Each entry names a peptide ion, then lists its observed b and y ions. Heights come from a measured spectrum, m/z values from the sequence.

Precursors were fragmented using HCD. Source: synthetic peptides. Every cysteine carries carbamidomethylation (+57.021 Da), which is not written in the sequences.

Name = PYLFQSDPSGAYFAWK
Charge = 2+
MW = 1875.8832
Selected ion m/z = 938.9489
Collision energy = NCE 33
# Product m/z | Intensity | ion
147.113 | 0.09 | y1+
261.123 | 1.00 | b2+
333.192 | 0.19 | y2+
374.207 | 0.50 | b3+
404.229 | 0.15 | y3+
513.756 | 0.02 | y9++
521.276 | 0.12 | b4+
551.298 | 0.16 | y4+
649.334 | 0.03 | b5+
714.361 | 0.11 | y5+
736.366 | 0.02 | b6+
785.398 | 0.02 | y6+
842.420 | 0.06 | y7+
851.393 | 0.09 | b7+
929.452 | 0.03 | y8+
1026.504 | 0.56 | y9+
1092.500 | 0.02 | b10+
1141.531 | 0.07 | y10+
1163.537 | 0.03 | b11+
1228.563 | 0.15 | y11+
1326.600 | 0.03 | b12+
1356.622 | 0.06 | y12+
1503.690 | 0.11 | y13+
1616.774 | 0.04 | y14+
END

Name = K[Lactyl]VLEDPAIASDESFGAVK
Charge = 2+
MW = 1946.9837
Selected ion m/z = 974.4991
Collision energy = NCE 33
# Product m/z | Intensity | ion
147.113 | 0.20 | y1+
246.181 | 0.11 | y2+
300.192 | 0.89 | b2+
374.240 | 0.14 | y4+
413.276 | 0.33 | b3+
521.308 | 0.09 | y5+
542.318 | 0.12 | b4+
608.340 | 0.12 | y6+
657.345 | 0.12 | b5+
737.383 | 0.17 | y7+
852.410 | 0.10 | y8+
939.442 | 0.28 | y9+
1010.479 | 0.50 | y10+
1123.563 | 0.12 | y11+
1194.600 | 0.10 | y12+
1291.653 | 1.00 | y13+
1406.680 | 0.26 | y14+
1535.722 | 0.18 | y15+
1648.807 | 0.15 | y16+
END

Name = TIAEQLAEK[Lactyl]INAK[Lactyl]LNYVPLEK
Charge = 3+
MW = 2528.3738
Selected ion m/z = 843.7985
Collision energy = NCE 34
# Product m/z | Intensity | ion
147.113 | 0.13 | y1+
215.139 | 0.24 | b2+
276.155 | 0.11 | y2+
286.176 | 0.07 | b3+
415.219 | 0.10 | b4+
486.292 | 1.00 | y4+
585.361 | 0.17 | y5+
656.361 | 0.07 | b6+
748.424 | 0.08 | y6+
856.441 | 0.05 | b8+
862.467 | 0.13 | y7+
975.551 | 0.13 | y8+
1056.557 | 0.07 | b9+
1246.704 | 0.06 | y10+
END

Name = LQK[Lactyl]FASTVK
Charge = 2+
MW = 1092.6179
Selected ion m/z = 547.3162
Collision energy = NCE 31
# Product m/z | Intensity | ion
147.113 | 0.75 | y1+
242.150 | 0.65 | b2+
246.181 | 0.17 | y2+
253.153 | 0.11 | y5++
347.229 | 0.22 | y3+
374.205 | 0.08 | b6++
426.745 | 0.15 | y7++
434.261 | 0.29 | y4+
442.266 | 0.27 | b3+
505.298 | 0.10 | y5+
589.334 | 0.06 | b4+
652.366 | 1.00 | y6+
852.483 | 0.87 | y7+
980.541 | 0.09 | y8+
END

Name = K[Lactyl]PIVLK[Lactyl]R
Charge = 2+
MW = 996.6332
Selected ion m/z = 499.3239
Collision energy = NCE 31
# Product m/z | Intensity | ion
175.119 | 0.22 | y1+
298.176 | 0.20 | b2+
350.739 | 0.01 | y5++
375.235 | 0.09 | y2+
399.266 | 0.71 | y6++
411.260 | 0.36 | b3+
412.268 | 0.06 | b6++
488.319 | 0.35 | y3+
510.329 | 0.09 | b4+
587.388 | 0.73 | y4+
623.413 | 0.03 | b5+
700.472 | 0.63 | y5+
797.524 | 1.00 | y6+
823.529 | 0.01 | b6+
END

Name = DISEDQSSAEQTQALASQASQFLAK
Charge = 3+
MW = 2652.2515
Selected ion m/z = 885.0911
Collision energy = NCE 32
# Product m/z | Intensity | ion
147.113 | 0.52 | y1+
218.150 | 0.72 | y2+
229.118 | 0.90 | b2+
316.150 | 0.33 | b3+
331.234 | 0.31 | y3+
445.193 | 0.18 | b4+
446.748 | 0.03 | y8++
478.302 | 0.52 | y4+
525.783 | 0.03 | y10++
560.220 | 0.18 | b5+
606.361 | 0.10 | y5+
688.278 | 0.40 | b6+
693.393 | 0.57 | y6+
764.430 | 0.77 | y7+
775.310 | 0.10 | b7+
862.342 | 0.05 | b8+
892.489 | 0.16 | y8+
933.380 | 0.14 | b9+
979.521 | 1.00 | y9+
1050.558 | 0.93 | y10+
1062.422 | 0.17 | b10+
1163.642 | 0.48 | y11+
1169.562 | 0.05 | y22++
1190.481 | 0.06 | b11+
1234.679 | 0.24 | y12+
1291.528 | 0.04 | b12+
1362.738 | 0.10 | y13+
1419.587 | 0.02 | b13+
1463.785 | 0.01 | y14+
1490.624 | 0.02 | b14+
1591.844 | 0.02 | y15+
END

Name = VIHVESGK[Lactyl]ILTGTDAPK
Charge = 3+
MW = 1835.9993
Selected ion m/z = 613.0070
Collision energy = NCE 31
# Product m/z | Intensity | ion
147.113 | 0.69 | y1+
213.160 | 0.15 | b2+
244.166 | 0.70 | y2+
315.203 | 0.42 | y3+
350.219 | 0.19 | b3+
361.695 | 0.04 | b7++
401.719 | 0.11 | y8++
430.230 | 0.13 | y4+
449.287 | 0.11 | b4+
461.753 | 0.27 | b8++
578.330 | 0.19 | b5+
588.299 | 0.67 | y6+
665.362 | 0.12 | b6+
689.346 | 0.77 | y7+
722.383 | 0.10 | b7+
802.430 | 0.41 | y8+
869.473 | 0.03 | y16++
915.515 | 0.02 | y9+
922.499 | 1.00 | b8+
1035.583 | 0.24 | b9+
END

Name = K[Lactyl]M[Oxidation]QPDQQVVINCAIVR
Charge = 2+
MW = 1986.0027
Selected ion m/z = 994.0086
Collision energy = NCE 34
# Product m/z | Intensity | ion
175.119 | 0.57 | y1+
274.187 | 0.18 | y2+
348.159 | 1.00 | b2+
387.271 | 0.12 | y3+
458.309 | 0.08 | y4+
476.217 | 0.56 | b3+
707.877 | 0.08 | y12++
816.356 | 0.05 | b6+
944.414 | 0.06 | b7+
1043.483 | 0.03 | b8+
1414.747 | 0.67 | y12+
END

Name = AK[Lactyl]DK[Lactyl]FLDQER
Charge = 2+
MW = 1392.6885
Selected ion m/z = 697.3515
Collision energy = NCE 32
# Product m/z | Intensity | ion
175.119 | 0.83 | y1+
272.160 | 0.53 | b2+
304.162 | 0.06 | y2+
387.187 | 0.30 | b3+
432.220 | 0.42 | y3+
504.261 | 0.01 | y7++
547.247 | 0.50 | y4+
587.304 | 0.11 | b4+
660.331 | 0.37 | y5+
661.833 | 0.07 | y9++
734.372 | 0.05 | b5+
807.400 | 0.37 | y6+
1007.516 | 0.54 | y7+
1122.543 | 1.00 | y8+
END

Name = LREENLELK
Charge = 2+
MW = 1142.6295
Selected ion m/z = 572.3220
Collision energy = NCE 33
# Product m/z | Intensity | ion
147.113 | 0.31 | y1+
260.197 | 0.33 | y2+
270.192 | 0.02 | b2+
321.664 | 0.02 | b5++
373.208 | 0.01 | y6++
378.206 | 0.02 | b6++
389.239 | 0.03 | y3+
399.235 | 0.01 | b3+
442.727 | 0.02 | b7++
499.269 | 0.01 | b8++
502.324 | 0.01 | y4+
515.780 | 0.01 | y8++
528.278 | 0.04 | b4+
616.366 | 0.01 | y5+
642.321 | 0.20 | b5+
745.409 | 0.01 | y6+
755.405 | 0.26 | b6+
874.452 | 0.04 | y7+
884.447 | 1.00 | b7+
997.531 | 0.23 | b8+
END

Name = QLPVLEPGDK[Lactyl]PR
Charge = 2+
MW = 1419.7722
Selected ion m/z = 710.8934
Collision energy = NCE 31
# Product m/z | Intensity | ion
175.119 | 0.78 | y1+
242.150 | 0.16 | b2+
272.172 | 0.08 | y2+
339.203 | 0.12 | b3+
371.198 | 0.32 | y6++
438.271 | 0.01 | b4+
472.288 | 0.11 | y3+
492.261 | 0.13 | y8++
590.322 | 0.21 | y10++
644.336 | 0.07 | y5+
741.389 | 1.00 | y6+
870.432 | 0.13 | y7+
983.516 | 0.34 | y8+
1082.584 | 0.10 | y9+
1179.637 | 0.76 | y10+
END

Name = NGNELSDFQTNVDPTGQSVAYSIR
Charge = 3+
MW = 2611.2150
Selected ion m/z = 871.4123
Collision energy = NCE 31
# Product m/z | Intensity | ion
172.072 | 0.07 | b2+
175.119 | 1.00 | y1+
269.653 | 0.05 | y4++
288.203 | 0.05 | y2+
375.235 | 0.11 | y3+
415.157 | 0.03 | b4+
528.241 | 0.02 | b5+
538.298 | 0.13 | y4+
589.812 | 0.38 | y11++
609.336 | 0.39 | y5+
647.325 | 0.07 | y12++
696.859 | 0.07 | y13++
708.404 | 0.11 | y6+
795.436 | 0.18 | y7+
804.405 | 0.03 | y15++
923.495 | 0.03 | y8+
980.516 | 0.18 | y9+
1081.564 | 0.21 | y10+
1099.540 | 0.02 | y20++
1164.061 | 0.02 | y21++
1178.616 | 0.49 | y11+
1249.593 | 0.01 | y23++
1293.643 | 0.24 | y12+
1319.586 | 0.01 | b12+
1392.712 | 0.11 | y13+
END